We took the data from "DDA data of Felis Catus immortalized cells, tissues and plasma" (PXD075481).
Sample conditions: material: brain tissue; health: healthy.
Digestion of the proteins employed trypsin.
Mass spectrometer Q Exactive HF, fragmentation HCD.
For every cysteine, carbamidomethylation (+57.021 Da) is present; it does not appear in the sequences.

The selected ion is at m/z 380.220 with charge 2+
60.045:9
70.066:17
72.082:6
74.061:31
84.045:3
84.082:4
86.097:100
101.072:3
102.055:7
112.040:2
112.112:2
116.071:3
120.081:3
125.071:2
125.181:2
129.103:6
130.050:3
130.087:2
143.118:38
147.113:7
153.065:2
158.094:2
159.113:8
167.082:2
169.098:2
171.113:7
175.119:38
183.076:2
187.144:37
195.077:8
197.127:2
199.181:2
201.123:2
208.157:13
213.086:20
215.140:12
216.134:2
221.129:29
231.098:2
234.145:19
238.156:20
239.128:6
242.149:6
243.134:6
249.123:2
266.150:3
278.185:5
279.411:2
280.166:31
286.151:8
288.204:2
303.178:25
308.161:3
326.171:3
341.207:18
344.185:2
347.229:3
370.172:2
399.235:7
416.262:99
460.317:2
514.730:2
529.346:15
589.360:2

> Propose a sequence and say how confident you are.
#1 ETLLAGR	90%

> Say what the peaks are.
86.097 is Imm-L/I; 416.262 is y_4; 175.119 is y_1; 187.144 is int. TL-CO; 74.061 is Imm-T; 303.178 is y_3; 213.086 is b_2-H2O; 529.346 is y_5; 215.140 is int. TL; 286.151 is y_3-NH3; 399.235 is y_4-NH3; 102.055 is a_1; 242.149 is int. LAG; 84.045 is Imm-E-H2O; 326.171 is b_3-H2O; 197.127 is int. TL-H2O; 344.185 is b_3; 158.094 is y_1-NH3; 231.098 is b_2

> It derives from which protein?
Major facilitator superfamily (MFS) profile domain-containing protein (SLC2A13, A0ABI7YPZ4), residues 173 to 179.

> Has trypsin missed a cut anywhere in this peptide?
None were missed.

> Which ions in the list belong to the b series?
b2 and b3.